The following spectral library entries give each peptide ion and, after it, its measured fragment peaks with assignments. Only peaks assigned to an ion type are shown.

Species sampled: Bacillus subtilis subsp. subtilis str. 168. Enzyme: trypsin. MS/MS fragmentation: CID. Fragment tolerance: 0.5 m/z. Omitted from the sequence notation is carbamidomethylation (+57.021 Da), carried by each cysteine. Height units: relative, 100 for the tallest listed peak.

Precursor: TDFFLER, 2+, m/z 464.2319
```
711.5   100.00 (y5)
455.5   43.90 (precursor-H2O++)
564.4   36.11 (y4)
217.0   30.66 (b2)
712.5   29.69 (y5 iso1)
417.3   27.25 (y3)
364.1   16.38 (b3)
304.2   9.74 (y2)
565.4   8.69 (y4 iso1)
511.3   8.31 (b4)
189.1   6.57 (a2)
624.4   6.18 (b5)
493.2   4.45 (b4-H2O)
483.3   4.34 (a4)
753.4   3.93 (b6)
418.4   3.57 (y3 iso1)
365.2   3.32 (b3 iso1)
694.4   2.85 (y5-NH3)
175.1   2.60 (y1)
606.3   2.13 (b5-H2O)
```
Estimated probability: 99%

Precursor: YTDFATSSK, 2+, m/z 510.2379
```
501.0   100.00 (precursor-H2O++)
755.4   96.73 (y7)
265.0   19.78 (b2)
493.1   19.41 (y5)
237.1   17.14 (a2)
640.3   16.59 (y6)
856.4   14.25 (y8)
422.2   9.12 (y4)
380.2   7.11 (b3)
598.3   5.36 (b5)
499.2   3.64 (a4)
321.2   3.58 (y3)
527.2   3.48 (b4)
756.4   2.44 (y7 iso1)
737.4   2.41 (y7-H2O)
```
Estimated probability: 99%

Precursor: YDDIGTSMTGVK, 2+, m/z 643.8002
```
780.5   100.00 (y8)
635.0   64.26 (precursor-H2O++)
781.5   30.03 (y8 iso1)
394.2   23.94 (b3)
479.3   23.07 (a4)
261.2   21.89 (b2-H2O)
507.2   21.61 (b4)
1008.6   19.52 (y10)
622.4   14.27 (y6)
564.4   11.77 (b5)
723.4   11.22 (y7)
893.6   10.67 (y9)
279.1   10.19 (b2)
1009.6   9.41 (y10 iso1)
762.5   8.54 (y8-H2O)
366.2   8.23 (a3)
535.4   7.24 (y5)
```
Estimated probability: 99%